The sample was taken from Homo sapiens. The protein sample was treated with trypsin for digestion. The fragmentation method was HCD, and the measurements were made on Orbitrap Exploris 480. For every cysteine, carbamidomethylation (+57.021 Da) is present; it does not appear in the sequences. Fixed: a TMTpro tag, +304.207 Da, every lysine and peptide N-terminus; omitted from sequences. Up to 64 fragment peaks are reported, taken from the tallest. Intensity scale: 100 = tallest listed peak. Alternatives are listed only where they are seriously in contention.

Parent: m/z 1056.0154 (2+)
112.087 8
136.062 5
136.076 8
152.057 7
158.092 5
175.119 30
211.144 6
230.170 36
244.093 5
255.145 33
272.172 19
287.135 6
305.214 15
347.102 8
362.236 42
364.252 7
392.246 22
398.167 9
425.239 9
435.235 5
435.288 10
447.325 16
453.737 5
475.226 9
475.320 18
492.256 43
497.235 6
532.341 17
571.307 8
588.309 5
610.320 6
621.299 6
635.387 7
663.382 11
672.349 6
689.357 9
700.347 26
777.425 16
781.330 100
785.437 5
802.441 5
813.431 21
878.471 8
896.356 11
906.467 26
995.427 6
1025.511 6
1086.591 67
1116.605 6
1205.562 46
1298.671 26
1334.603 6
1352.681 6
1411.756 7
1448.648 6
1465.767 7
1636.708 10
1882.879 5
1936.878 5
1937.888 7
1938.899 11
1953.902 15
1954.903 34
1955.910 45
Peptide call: GIGMNEPLVDCEGYPR
Est. probability: 99%
Molecular formula: C84[13C]7H144N22[15N]2O29S2
Calculated mass: 2110.0148 Da
Explained intensity: 56%
Bond coverage: 14 of 15
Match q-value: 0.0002
Neutral mass: 2110.016 Da
Fragment matches:
  112.09 imm. R-NH3
  136.08 imm. Y
  158.09 y(1)-NH3
  175.12 y(1)
  211.14 PL internal
  244.09 NE internal
  255.15 y(2)-NH3
  272.17 y(2)
  305.21 intact tag
  347.10 CEG internal
  362.24 b(1)
  425.24 PLVD internal
  435.24 y(3)
  447.33 a(2)
  475.23 y(4)-NH3
  475.32 b(2)
  492.26 y(4)
  532.34 b(3)
  621.30 y(5)
  635.39 a(4)
  663.38 b(4)
  777.43 b(5)
  781.33 y(6)
  878.47 a(6)
  896.36 y(7)
  906.47 b(6)
  995.43 y(8)
  1116.61 b(8)
  1205.56 y(10)
  1334.60 y(11)
  1448.65 y(12)
  1636.71 y(14)